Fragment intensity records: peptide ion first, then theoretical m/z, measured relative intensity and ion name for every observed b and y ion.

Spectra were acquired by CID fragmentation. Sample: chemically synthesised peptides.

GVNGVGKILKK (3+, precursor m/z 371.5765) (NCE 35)
147.1128 3 y1+
157.0972 12 b2+
271.1401 2 b3+
275.2078 2 y2+
315.2391 1 y5++
328.1616 1 b4+
343.7498 4 y6++
363.2189 6 b8++
388.2918 1 y3+
393.2840 1 y7++
421.7947 14 y8++
427.2299 1 b5+
478.8162 100 y9++
484.2514 11 b6+
528.3504 2 y10++

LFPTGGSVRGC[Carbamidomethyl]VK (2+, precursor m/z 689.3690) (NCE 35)
510.7664 1 y10++
516.2817 2 b5+
559.2928 100 y11++
566.7820 2 b11++
632.8270 8 y12++
660.3351 1 b7+
862.4564 1 y8+
919.4778 3 y9+
1020.5255 2 y10+
1117.5782 8 y11+
1231.6252 2 b12+

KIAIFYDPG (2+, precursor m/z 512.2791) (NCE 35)
173.0921 49 y2+
242.1863 2 b2+
288.1190 30 y3+
313.2234 6 b3+
426.3075 100 b4+
451.1823 20 y4+
474.7631 24 b8++
573.3759 31 b5+
598.2507 74 y5+
711.3348 12 y6+
736.4392 41 b6+
782.3719 4 y7+
851.4662 84 b7+

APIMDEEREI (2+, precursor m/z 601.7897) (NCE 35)
261.1445 1 y2+
282.1812 17 b3+
338.1690 2 y5++
413.2217 14 b4+
417.2456 14 y3+
461.2028 2 y7++
471.7211 23 b8++
517.7448 15 y8++
528.2487 17 b5+
536.2424 50 b9++
546.2882 25 y4+
566.2712 100 y9++
657.2913 8 b6+
675.3308 20 y5+
786.3339 5 b7+
790.3577 75 y6+
921.3982 80 y7+
942.4349 7 b8+
1034.4823 30 y8+
1071.4775 6 b9+
1131.5350 1 y9+

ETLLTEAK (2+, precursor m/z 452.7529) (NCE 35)
147.1128 6 y1+
218.1499 73 y2+
231.0975 10 b2+
337.7078 11 y6++
344.1816 1 b3+
347.1925 100 y3+
448.2402 28 y4+
561.3243 36 y5+
674.4083 14 y6+
687.3560 2 b6+

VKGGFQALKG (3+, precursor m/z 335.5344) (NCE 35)
194.6314 6 y4++
204.1343 9 y2+
228.1707 11 b2+
245.1446 8 b5++
258.6606 8 y5++
309.1739 65 b6++
317.2183 32 y3+
344.6925 5 b7++
388.2554 100 y4+
389.2163 48 y8++
401.2345 1 b8++
453.2638 63 y9++
465.2820 2 b9++
489.2820 9 b5+
516.3140 5 y5+
617.3406 3 b6+

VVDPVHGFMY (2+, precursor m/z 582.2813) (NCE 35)
182.0812 14 y1+
199.1441 17 b2+
313.1216 15 y2+
314.1711 19 b3+
426.2242 3 b8++
483.2129 6 y8++
491.7444 30 b9++
510.2922 4 b5+
517.2115 2 y4+
532.7471 4 y9++
647.3511 6 b6+
654.2704 7 y5+
850.3916 39 y7+
851.4410 40 b8+
965.4186 100 y8+
982.4815 58 b9+
1064.4869 3 y9+

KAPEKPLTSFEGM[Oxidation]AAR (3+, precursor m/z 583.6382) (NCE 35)
200.1394 3 b2+
399.1842 2 y7++
426.2347 2 b4+
493.2240 1 y9++
521.2501 10 y5+
549.7661 2 y10++
554.3297 3 b5+
598.2924 2 y11++
614.8323 4 b11++
650.2927 8 y6+
651.3824 2 b6+
662.3399 3 y12++
726.8612 2 y13++
752.3792 1 b14++
764.4665 2 b7+
775.3876 100 y14++
787.8978 2 b15++
797.3610 4 y7+
810.9061 34 y15++
884.3931 4 y8+
985.4407 2 y9+
1195.5776 5 y11+

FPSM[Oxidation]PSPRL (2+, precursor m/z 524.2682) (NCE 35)
245.1284 10 b2+
285.1739 4 y5++
332.1605 10 b3+
358.6916 5 y6++
385.2558 6 y3+
402.2076 5 y7++
450.7340 79 y8++
458.7209 9 b8++
472.2878 4 y4+
479.1959 26 b4+
569.3406 100 y5+
663.2807 2 b6+
716.3760 9 y6+
803.4080 30 y7+
900.4608 3 y8+